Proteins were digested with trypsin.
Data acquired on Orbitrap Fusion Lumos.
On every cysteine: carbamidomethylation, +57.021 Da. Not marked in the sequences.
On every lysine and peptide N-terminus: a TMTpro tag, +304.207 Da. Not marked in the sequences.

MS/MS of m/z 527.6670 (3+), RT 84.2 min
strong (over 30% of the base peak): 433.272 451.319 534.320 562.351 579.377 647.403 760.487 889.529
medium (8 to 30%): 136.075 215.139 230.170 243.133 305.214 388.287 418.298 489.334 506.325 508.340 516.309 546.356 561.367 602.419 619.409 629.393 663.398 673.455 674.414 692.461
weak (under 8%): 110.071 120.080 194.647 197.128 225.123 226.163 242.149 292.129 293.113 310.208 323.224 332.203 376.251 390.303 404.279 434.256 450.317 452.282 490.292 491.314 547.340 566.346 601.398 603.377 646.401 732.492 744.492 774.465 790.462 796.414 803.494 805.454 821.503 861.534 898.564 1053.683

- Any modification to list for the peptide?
  No, there is none to report.

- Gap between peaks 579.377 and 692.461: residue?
  A gap of 113.084 fits leucine or isoleucine (L/I), residue mass 113.084.

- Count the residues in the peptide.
  Its length is 8 residues.

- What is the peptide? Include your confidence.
  QTLLEIQK
ID confidence: confident

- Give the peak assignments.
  {"TL-H2O internal": 197.128, "TL internal": 215.139, "LE-H2O internal": 225.123, "y1++": 226.163, "IQ internal": 242.149, "LE internal": 243.133, "intact tag": 305.214, "b1": 433.272, "y1": 451.319, "a2": 506.325, "b2-H2O": 516.309, "b2": 534.320, "y2-H2O": 561.367, "y2-NH3": 562.351, "y7-NH3++": 566.346, "y2": 579.377, "a3": 619.409, "b3-H2O": 629.393, "b3": 647.403, "y3": 692.461, "a4": 732.492, "b4": 760.487, "y4-H2O": 803.494, "y4": 821.503, "a5": 861.534, "b5": 889.529}

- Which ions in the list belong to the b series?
  b1, b2, b3, b4 and b5.

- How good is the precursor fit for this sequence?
  The calculated m/z is 527.6671, so the error is -0.2 ppm.

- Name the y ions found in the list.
  y1, y2, y3 and y4.

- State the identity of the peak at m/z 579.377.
  m/z 579.377 = y2; the last 2 residues (QK), charge 1+.